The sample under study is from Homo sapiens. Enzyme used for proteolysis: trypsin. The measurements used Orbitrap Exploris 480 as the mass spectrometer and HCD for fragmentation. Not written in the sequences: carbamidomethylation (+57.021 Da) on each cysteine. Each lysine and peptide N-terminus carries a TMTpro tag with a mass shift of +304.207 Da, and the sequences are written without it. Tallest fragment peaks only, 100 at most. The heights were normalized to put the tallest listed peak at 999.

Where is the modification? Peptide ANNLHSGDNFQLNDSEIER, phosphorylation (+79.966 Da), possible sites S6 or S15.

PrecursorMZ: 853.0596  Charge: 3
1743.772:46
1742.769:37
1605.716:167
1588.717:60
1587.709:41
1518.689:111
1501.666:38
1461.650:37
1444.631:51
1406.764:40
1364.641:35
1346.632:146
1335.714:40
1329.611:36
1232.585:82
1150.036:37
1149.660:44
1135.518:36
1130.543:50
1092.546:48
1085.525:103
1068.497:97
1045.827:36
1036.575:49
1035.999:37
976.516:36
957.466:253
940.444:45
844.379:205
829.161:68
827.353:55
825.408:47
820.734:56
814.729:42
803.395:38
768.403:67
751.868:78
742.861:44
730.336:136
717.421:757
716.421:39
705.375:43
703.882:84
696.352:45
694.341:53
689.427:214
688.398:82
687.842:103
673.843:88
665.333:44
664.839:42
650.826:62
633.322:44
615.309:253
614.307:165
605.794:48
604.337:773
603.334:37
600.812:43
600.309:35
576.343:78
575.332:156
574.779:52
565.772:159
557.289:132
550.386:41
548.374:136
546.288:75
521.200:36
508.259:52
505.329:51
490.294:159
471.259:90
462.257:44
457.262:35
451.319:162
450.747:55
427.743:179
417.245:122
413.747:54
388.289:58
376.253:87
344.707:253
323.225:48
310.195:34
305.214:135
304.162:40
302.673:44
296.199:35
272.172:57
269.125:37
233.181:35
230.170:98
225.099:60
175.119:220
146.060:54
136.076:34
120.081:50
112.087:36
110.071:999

It is on S15, making the peptide ANNLHSGDNFQLNDS[Phospho]EIER. On the basis of b8++ at 557.289, b9++ at 614.307 and b10++ at 687.842, the site that fits is S15, not S6.

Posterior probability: 0.99
Fragment matches:
| m/z | ion |
|---|---|
| 175.119 | y1 +R |
| 304.162 | y2 +E |
| 417.245 | y3 +I |
| 546.288 | y4 +E |
| 376.253 | b1 +A |
| 490.294 | b2 +N |
| 604.337 | b3 +N |
| 717.421 | b4 +L |
| 427.743 | b5++ +H |
| 471.259 | b6++ +S |
| 557.289 | b8++ +GD |
| 614.307 | b9++ +N |
| 687.842 | b10++ +F |
| 751.868 | b11++ +Q |
| 615.309 | y5-H3PO4 |
| 730.336 | y6-H3PO4 |
| 844.379 | y7-H3PO4 |
| 957.466 | y8-H3PO4 |
| 1085.525 | y9-H3PO4 |
| 1232.585 | y10-H3PO4 |
| 1346.632 | y11-H3PO4 |
| 1461.650 | y12-H3PO4 |
| 1518.689 | y13-H3PO4 |
| 1605.716 | y14-H3PO4 |
| 1742.769 | y15-H3PO4 |
| 462.257 | b6-H2O++ |
| 605.794 | b9-NH3++ |
| 742.861 | b11-H2O++ |
| 576.343 | a3 |
| 689.427 | a4 |
| 225.099 | internal HS |
| 110.071 | Imm-H |
| 112.087 | Imm-R-NH3 |
| 120.081 | Imm-F |
| 305.214 | tag ion |
| 1743.772 | y15-H3PO4 13C |